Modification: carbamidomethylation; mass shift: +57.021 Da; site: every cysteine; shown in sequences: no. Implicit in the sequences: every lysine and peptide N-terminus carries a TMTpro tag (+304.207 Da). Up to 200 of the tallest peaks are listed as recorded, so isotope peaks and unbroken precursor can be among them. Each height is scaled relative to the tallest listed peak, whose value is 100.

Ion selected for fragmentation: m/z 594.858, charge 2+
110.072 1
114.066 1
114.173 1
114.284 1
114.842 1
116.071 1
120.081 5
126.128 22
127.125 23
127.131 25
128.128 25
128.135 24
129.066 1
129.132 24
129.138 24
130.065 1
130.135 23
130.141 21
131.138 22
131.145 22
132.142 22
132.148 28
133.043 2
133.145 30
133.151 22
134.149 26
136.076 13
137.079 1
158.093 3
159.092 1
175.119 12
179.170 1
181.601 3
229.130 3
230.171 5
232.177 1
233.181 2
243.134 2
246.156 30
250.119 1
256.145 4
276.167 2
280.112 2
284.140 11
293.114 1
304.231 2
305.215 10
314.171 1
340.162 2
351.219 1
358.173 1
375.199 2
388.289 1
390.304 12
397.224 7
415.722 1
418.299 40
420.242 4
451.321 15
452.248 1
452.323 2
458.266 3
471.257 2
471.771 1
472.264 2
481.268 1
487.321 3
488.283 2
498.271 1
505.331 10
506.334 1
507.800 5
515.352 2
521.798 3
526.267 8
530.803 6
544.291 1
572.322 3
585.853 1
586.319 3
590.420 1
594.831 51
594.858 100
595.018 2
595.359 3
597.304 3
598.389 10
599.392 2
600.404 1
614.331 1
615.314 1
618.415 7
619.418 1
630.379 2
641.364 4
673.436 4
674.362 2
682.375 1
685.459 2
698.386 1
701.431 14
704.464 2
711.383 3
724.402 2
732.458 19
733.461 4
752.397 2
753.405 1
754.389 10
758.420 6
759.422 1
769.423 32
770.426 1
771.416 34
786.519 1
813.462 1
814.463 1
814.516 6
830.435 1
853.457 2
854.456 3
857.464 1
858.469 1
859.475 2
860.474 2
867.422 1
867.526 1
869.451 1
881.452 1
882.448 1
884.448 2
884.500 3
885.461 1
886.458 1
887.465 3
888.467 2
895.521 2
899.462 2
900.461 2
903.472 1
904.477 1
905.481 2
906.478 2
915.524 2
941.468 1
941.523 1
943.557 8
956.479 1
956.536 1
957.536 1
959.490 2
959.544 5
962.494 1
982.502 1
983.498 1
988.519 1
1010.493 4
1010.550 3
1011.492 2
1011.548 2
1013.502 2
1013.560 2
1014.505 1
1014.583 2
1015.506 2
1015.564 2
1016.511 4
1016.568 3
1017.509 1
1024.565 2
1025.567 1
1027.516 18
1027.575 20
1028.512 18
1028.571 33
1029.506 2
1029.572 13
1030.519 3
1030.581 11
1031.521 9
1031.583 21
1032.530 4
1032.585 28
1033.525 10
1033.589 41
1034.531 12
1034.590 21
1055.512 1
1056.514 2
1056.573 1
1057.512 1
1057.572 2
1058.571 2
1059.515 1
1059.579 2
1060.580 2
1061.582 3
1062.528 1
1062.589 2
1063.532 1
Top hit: LPWLEAR [99%]
Modifications: only the fixed ones
Theoretical neutral mass: 1187.6987 Da
Explained intensity: 51%
Peptide ends: one end was not made by the enzyme
Identified fragments: 126.13 (reporter ion), 127.13 (reporter ion), 127.13 (reporter ion), 128.13 (reporter ion), 128.14 (reporter ion), 129.13 (reporter ion), 129.14 (reporter ion), 130.14 (reporter ion), 130.14 (reporter ion), 131.14 (reporter ion), 131.15 (reporter ion), 132.14 (reporter ion), 132.15 (reporter ion), 133.15 (reporter ion), 133.15 (reporter ion), 134.15 (reporter ion), 158.09 (y1-NH3), 159.09 (immonium W), 175.12 (y1), 229.13 (y2-NH3), 246.16 (y2), 305.22 (whole tag), 314.17 (int(LEA)), 358.17 (y3-NH3), 375.20 (y3), 390.30 (a1), 397.22 (int(PWL)), 418.30 (b1), 471.26 (y4-NH3), 488.28 (y4), 515.35 (b2), 526.27 (int(PWLE)), 585.85 (parent-H2O++), 594.86 (parent++), 595.36 (parent++ iso1), 597.30 (int(PWLEA)), 673.44 (a3), 674.36 (y5), 701.43 (b3), 754.39 (y6-NH3), 771.42 (y6), 786.52 (a4), 814.52 (b4), 943.56 (b5)

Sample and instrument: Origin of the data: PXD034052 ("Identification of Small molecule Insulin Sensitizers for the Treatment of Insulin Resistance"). This sample is of Mus musculus origin. Digestion: trypsin. How were the spectra acquired? On Orbitrap Eclipse, using HCD.